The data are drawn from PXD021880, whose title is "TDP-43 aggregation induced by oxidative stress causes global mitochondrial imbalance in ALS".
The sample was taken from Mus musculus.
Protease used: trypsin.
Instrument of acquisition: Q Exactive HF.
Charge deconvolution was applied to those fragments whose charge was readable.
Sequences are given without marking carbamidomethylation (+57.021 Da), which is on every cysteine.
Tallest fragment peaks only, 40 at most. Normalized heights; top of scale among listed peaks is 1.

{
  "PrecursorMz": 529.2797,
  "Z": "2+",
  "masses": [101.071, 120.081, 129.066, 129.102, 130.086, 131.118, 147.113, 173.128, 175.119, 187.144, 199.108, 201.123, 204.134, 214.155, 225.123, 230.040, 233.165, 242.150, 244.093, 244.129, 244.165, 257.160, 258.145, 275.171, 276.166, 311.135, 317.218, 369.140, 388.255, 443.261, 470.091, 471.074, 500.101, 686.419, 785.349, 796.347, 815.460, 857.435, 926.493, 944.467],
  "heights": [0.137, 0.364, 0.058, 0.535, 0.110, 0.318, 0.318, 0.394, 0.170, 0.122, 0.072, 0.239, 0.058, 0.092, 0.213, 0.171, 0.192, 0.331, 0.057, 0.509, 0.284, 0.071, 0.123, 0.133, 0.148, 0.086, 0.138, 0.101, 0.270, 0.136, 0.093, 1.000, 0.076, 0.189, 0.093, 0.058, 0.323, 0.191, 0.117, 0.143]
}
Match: LSGDLEAGAPK
Confidence: firm, 99%
Other candidates: none
Modified residues: none; Chemical formula: C45H76N12O17; Calculated monoisotopic mass: 1056.5451 Da; Precursor mass error: -0.3 ppm; Explained intensity: 30%; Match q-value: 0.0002; Protein match: Treacle protein (Tcof1, O08784); Protein's organism: Mus musculus; Precursor neutral mass: 1056.545 Da
Labelled peaks: 129.10 [y1-H2O], 130.09 [y1-NH3], 147.11 [y1], 173.13 [a2], 201.12 [b2], 244.17 [y2], 258.15 [b3], 443.26 [y5], 857.44 [y9], 944.47 [y10]